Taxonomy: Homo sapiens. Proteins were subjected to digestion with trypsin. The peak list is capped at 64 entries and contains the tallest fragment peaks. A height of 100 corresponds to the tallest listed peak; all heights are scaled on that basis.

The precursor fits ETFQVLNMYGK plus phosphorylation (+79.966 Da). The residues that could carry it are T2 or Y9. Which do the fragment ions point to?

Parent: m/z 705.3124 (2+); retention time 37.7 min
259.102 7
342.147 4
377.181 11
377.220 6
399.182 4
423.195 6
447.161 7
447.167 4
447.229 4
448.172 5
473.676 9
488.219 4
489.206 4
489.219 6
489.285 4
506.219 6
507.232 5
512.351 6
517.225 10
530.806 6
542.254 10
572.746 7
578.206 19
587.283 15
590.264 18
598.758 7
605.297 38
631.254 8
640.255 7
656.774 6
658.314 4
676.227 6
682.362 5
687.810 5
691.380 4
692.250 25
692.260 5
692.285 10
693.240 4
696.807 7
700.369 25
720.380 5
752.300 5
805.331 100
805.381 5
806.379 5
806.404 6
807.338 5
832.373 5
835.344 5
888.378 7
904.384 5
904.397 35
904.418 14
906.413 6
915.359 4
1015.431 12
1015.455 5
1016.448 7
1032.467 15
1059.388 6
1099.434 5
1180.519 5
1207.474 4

The residue carrying it is Y9: ETFQVLNMY(+79.97)GK. Ion(s) b5 at 605.297, y6 at 805.331 and y7 at 904.397: match for Y9, no match for T2.

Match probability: 99%
Peak assignments: y3 at 447.17; y4 at 578.21; y5 at 692.25; y6 at 805.33; y7 at 904.40; y8 at 1032.47; y9++ at 590.26; b4 at 506.22; b5 at 605.30; y8-NH3 at 1015.43; b4-H2O at 488.22; b4-NH3 at 489.21; b5-H2O at 587.28; b6-H2O at 700.37; precursor-NH3++ at 696.81; internal TFQ at 377.18